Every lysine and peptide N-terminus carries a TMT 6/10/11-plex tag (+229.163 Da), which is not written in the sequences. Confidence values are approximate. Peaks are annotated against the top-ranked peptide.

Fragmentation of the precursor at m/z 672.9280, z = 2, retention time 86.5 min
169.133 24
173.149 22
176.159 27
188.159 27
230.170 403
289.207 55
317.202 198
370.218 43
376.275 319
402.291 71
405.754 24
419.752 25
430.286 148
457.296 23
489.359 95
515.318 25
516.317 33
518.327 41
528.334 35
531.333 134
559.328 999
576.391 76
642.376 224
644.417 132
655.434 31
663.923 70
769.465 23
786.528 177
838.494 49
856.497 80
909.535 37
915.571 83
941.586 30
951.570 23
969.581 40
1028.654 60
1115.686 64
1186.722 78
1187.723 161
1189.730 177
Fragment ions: 376.275 -> y1; 489.359 -> y2; 576.391 -> y3; 786.528 -> y5; 915.571 -> y6; 1028.654 -> y7; 317.202 -> b1; 430.286 -> b2; 559.328 -> b3; 769.465 -> b5; 856.497 -> b6; 969.581 -> b7; 655.434 -> y4-18; 838.494 -> b6-18; 951.570 -> b7-18; 289.207 -> a1; 402.291 -> a2; 531.333 -> a3; 941.586 -> a7; 663.923 -> prec-18^2; 230.170 -> tag ion
Plausible peptides:
1. SLEIPSIK - 0.99
Mods: only the fixed ones
Molecular formula: C56[13C]8H111N11[15N]2O17
Calculated mass: 1343.8430 Da
Matched intensity: 72%
From protein: Stretchin-Mlck, isoform U (Strn-Mlck, A0A0B4KG35)
Location: 6645-6652
Organism: Drosophila melanogaster
Precursor neutral mass: 1343.841 Da
Order taken from the database: I4-P5

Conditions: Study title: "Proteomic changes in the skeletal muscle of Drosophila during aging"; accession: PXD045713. The sample was sourced from Drosophila melanogaster. The protein sample was treated with trypsin for digestion. The mass spectrometer used was Orbitrap Fusion, with HCD as the fragmentation method.